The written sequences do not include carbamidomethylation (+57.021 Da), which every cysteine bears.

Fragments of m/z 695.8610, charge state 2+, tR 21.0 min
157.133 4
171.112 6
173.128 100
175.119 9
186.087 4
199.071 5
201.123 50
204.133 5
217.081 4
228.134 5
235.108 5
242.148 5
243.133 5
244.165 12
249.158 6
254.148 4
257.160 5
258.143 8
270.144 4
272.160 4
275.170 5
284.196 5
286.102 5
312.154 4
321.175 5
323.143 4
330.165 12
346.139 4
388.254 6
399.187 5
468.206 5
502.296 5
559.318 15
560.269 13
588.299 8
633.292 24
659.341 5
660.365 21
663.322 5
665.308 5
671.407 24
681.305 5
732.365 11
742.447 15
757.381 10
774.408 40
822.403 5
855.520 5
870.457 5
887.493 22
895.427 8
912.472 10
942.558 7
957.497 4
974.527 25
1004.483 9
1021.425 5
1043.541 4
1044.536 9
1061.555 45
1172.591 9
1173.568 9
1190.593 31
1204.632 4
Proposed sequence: SLESSLNTGNLQK
Estimated confidence: 99%
Calculated monoisotopic mass: 1389.7100 Da
Precursor error: -1.8 ppm
Explained intensity: 65%
Backbone bonds with an ion: 10 of 12
Ions assigned:
173.128  a2
199.071  int. ES-18
201.123  b2
217.081  int. ES
228.134  int. LN
242.148  int. LQ
243.133  int. LE
257.160  y2-18
258.143  y2-17
275.170  y2
312.154  b3-18
330.165  b3
388.254  y3
399.187  b4-18
502.296  y4
559.318  y5
660.365  y6
757.381  y7-17
774.408  y7
870.457  y8-17
887.493  y8
957.497  y9-17
974.527  y9
1043.541  y10-18
1044.536  y10-17
1061.555  y10
1172.591  y11-18
1173.568  y11-17
1190.593  y11

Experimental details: The specimen is from Nicotiana benthamiana. Sample conditions: material: leaf; treatment: biotin labelling; extract: streptavidin enrichment of biotinylated proteins. Digestion: trypsin. Spectra were recorded on Q Exactive using HCD fragmentation.